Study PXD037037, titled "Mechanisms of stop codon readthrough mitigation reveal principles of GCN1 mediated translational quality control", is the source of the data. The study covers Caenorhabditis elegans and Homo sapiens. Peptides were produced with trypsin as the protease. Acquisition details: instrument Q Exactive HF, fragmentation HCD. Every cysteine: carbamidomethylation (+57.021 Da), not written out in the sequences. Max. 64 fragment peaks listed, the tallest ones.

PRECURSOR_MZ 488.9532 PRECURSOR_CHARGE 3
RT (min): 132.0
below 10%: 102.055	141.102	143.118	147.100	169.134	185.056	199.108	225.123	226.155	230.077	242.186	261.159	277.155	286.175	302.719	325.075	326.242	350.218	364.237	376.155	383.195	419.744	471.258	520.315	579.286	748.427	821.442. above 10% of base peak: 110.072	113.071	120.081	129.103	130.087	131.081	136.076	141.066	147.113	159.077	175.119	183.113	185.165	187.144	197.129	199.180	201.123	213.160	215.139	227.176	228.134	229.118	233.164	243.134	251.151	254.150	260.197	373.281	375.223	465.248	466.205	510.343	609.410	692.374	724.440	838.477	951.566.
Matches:
- GTIEILNDVHLIK - 99%
Mods: none; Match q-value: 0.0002; Source protein: Large ribosomal subunit protein uL10 (rplp-0, Q93572); Position in protein: 150-162; Organism: Caenorhabditis elegans
What each peak is: immonium E = 102.055; immonium H = 110.072; y1-H2O = 129.103; y1-NH3 = 130.087; a2 = 131.081; b2-H2O = 141.066; y1 = 147.113; b2 = 159.077; y3²⁺ = 187.144; y2-H2O = 242.186; b3-H2O = 254.150; y2 = 260.197; int(VHL) = 350.218; int(HLI) = 364.237; y3 = 373.281; b4-H2O = 383.195; y7²⁺ = 419.744; int(DVHL) = 465.248; int(NDVH) = 466.205; y4 = 510.343; y5 = 609.410; y6 = 724.440; y7-NH3 = 821.442; y7 = 838.477; y8 = 951.566